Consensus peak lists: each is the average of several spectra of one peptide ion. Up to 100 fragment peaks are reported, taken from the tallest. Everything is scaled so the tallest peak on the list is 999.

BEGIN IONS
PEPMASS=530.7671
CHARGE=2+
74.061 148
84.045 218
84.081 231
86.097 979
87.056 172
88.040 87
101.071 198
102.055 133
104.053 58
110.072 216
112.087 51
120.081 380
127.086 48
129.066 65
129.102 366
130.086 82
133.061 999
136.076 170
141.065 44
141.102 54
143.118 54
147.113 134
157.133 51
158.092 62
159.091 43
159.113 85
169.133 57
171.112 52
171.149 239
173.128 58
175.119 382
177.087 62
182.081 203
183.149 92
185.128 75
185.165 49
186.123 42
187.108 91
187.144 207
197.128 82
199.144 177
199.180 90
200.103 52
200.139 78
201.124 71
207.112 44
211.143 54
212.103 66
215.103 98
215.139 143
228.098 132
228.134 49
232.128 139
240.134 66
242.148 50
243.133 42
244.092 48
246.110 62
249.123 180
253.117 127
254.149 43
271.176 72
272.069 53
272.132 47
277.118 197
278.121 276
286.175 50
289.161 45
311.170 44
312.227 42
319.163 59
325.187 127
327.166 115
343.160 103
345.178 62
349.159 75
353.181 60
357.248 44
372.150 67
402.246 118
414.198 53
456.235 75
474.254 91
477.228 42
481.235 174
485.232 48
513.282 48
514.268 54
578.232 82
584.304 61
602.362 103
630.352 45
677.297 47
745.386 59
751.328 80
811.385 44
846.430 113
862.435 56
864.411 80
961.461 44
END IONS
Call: VDQAGLSASVN (prob. 99%)
Formula: C43H73N13O18
Calculated monoisotopic mass: 1059.5197 Da
Backbone bonds with an ion: 8 of 10
Protein match: Large ribosomal subunit protein uL1 (rplA, P0A7L0)
Position in protein: 224-234
Taxon: Escherichia coli
Order taken from the database: G5-L6, S7-A8
Annotated peaks: 133.061 is y1; 232.128 is y2; 319.163 is y3; 477.228 is y5; 846.430 is y9; 961.461 is y10; 215.103 is b2; 343.160 is b3; 414.198 is b4; 584.304 is b6; 811.385 is b9-18; 187.108 is a2; 228.098 is internal SAS-18; 242.148 is internal AGL; 246.110 is internal SAS; 345.178 is internal SASV; 372.150 is internal DQAG; 84.045 is imm Q-17; 86.097 is imm L/I; 87.056 is imm N; 88.040 is imm D; 101.071 is imm Q

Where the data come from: Source organism: Escherichia coli. The fragments were produced by HCD.